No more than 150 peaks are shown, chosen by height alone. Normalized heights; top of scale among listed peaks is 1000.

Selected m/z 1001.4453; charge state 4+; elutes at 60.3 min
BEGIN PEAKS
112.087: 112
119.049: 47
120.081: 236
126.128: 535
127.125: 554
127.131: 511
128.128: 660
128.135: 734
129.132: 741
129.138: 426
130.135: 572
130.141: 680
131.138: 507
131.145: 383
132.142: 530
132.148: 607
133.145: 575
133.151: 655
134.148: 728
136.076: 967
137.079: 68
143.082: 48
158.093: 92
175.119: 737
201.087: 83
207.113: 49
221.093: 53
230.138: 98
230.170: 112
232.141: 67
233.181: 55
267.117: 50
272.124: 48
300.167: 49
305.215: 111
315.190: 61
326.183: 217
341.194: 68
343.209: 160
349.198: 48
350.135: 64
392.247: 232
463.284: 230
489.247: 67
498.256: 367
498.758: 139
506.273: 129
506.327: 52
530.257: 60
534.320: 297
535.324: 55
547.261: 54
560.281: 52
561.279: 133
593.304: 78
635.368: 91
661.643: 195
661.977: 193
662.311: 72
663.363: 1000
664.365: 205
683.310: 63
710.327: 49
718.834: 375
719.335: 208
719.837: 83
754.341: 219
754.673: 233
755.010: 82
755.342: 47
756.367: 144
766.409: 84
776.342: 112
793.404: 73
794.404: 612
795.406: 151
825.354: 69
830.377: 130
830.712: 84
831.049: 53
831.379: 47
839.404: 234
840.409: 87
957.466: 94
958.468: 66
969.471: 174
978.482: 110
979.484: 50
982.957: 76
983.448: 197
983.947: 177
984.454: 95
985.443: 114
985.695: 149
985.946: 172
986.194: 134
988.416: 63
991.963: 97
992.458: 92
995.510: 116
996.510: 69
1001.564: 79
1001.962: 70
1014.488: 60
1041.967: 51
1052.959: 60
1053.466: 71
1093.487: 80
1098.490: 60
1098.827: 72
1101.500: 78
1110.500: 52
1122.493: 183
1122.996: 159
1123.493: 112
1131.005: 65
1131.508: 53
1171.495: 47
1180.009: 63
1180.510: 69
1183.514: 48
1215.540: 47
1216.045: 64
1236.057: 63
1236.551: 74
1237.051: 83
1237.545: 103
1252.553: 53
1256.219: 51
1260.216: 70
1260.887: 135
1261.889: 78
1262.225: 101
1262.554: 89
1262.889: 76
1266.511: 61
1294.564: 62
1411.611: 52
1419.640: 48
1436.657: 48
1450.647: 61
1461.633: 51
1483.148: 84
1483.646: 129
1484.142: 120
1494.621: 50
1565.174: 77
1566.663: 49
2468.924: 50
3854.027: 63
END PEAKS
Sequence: [TMTpro]-SAAEMYGSSFDLDYDFQRDYYDRM[Oxidation]YSYPAR
How sure: 99%
Modifications: a TMTpro tag on the N-terminus and oxidation on M24; Error: +1.2 ppm; Matched intensity: 69%; Organism: Homo sapiens; Order not shown by the fragments: S8-D11, L12-D22, R23-M24, P28-A29
Marked peaks: [(175.119, "y1"), (343.209, "y3"), (506.273, "y4"), (593.304, "y5"), (756.367, "y6"), (530.257, "y8 2+"), (392.247, "b1"), (463.284, "b2"), (534.320, "b3"), (663.363, "b4"), (794.404, "b5"), (957.466, "b6"), (1014.488, "b7"), (1450.647, "b11"), (158.093, "y1-NH3"), (326.183, "y3-NH3"), (489.247, "y4-NH3"), (839.404, "y7-CH4SO"), (995.510, "y8-CH4SO"), (498.256, "y8-CH4SO 2+"), (1436.657, "y11-CH4SO"), (506.327, "a3"), (635.368, "a4"), (766.409, "a5"), (985.443, "prec-CH4SO 4+"), (143.082, "internal AA"), (201.087, "internal AE"), (221.093, "internal YG"), (272.124, "internal AAE"), (350.135, "internal SFD"), (547.261, "internal DFQR"), (112.087, "Imm-R-NH3"), (120.081, "Imm-F"), (136.076, "Imm-Y"), (305.215, "tag ion"), (126.128, "reporter ion"), (127.125, "reporter ion"), (127.131, "reporter ion"), (128.128, "reporter ion"), (128.135, "reporter ion"), (129.132, "reporter ion"), (129.138, "reporter ion"), (130.135, "reporter ion"), (130.141, "reporter ion"), (131.138, "reporter ion"), (131.145, "reporter ion"), (132.142, "reporter ion"), (132.148, "reporter ion"), (133.145, "reporter ion"), (133.151, "reporter ion"), (134.148, "reporter ion"), (137.079, "Imm-Y isotope"), (498.758, "y8-CH4SO 2+ isotope"), (535.324, "b3 isotope"), (664.365, "b4 isotope"), (795.406, "b5 isotope"), (840.409, "y7-CH4SO isotope"), (958.468, "b6 isotope"), (985.695, "prec-CH4SO 4+ isotope"), (985.946, "prec-CH4SO 4+ 2nd isotope"), (986.194, "prec-CH4SO 4+ 3rd isotope"), (996.510, "y8-CH4SO isotope")]

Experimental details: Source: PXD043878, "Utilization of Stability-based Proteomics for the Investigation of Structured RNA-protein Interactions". The biological material was derived from Homo sapiens. Sample conditions: strain: LNCaP; material: nuclear lysate. The digesting enzyme was trypsin. Note that the data were acquired on Orbitrap Exploris 480 with HCD fragmentation.